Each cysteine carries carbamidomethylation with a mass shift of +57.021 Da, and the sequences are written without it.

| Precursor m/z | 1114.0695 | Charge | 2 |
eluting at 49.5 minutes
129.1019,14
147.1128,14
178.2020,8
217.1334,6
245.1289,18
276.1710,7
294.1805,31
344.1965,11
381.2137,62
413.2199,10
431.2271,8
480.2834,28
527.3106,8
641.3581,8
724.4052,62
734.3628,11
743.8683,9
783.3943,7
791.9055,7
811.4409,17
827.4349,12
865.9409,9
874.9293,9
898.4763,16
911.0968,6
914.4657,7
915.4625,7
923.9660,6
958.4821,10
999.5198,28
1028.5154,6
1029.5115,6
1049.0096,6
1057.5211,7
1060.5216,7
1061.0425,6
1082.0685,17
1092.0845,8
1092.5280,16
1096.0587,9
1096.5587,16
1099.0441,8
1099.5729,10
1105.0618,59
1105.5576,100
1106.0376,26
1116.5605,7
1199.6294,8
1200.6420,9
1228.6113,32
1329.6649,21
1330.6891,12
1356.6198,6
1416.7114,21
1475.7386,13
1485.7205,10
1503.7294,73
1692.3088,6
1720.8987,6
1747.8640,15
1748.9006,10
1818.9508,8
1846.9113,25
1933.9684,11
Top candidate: IRAWNWSNSITSSPFVSFK
Probability: 0.99
Mods: none | Mass error: +1.0 ppm | Explained intensity: 77% | Cleavages seen: 14 of 18
Fragment matches:
m/z 129.10: y1-H2O
m/z 147.11: y1
m/z 217.13: int. PF-CO
m/z 245.13: int. PF
m/z 276.17: y2-H2O
m/z 294.18: y2
m/z 344.20: int. PFV
m/z 381.21: y3
m/z 431.23: int. SPFV
m/z 480.28: y4
m/z 527.31: b4
m/z 641.36: b5
m/z 724.41: y6
m/z 743.87: b13-NH3++
m/z 791.91: b14-H2O++
m/z 811.44: y7
m/z 827.43: b6
m/z 898.48: y8
m/z 914.47: b7
m/z 915.46: b16-NH3++
m/z 923.97: b16++
m/z 958.48: b17-H2O++
m/z 999.52: y9
m/z 1028.52: b8
m/z 1029.51: b8 iso1
m/z 1049.01: y18-NH3++
m/z 1057.52: y18++
m/z 1105.06: parent-H2O++
m/z 1105.56: parent-NH3++
m/z 1199.63: y11
m/z 1200.64: y11 iso1
m/z 1228.61: b10
m/z 1329.66: b11
m/z 1416.71: b12
m/z 1475.74: a13
m/z 1485.72: b13-H2O
m/z 1503.73: b13
m/z 1747.86: b15
m/z 1846.91: b16
m/z 1933.97: b17

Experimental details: Recorded for this sample: run type: standard. Fragmentation: HCD. These are synthetic peptides, not a digest.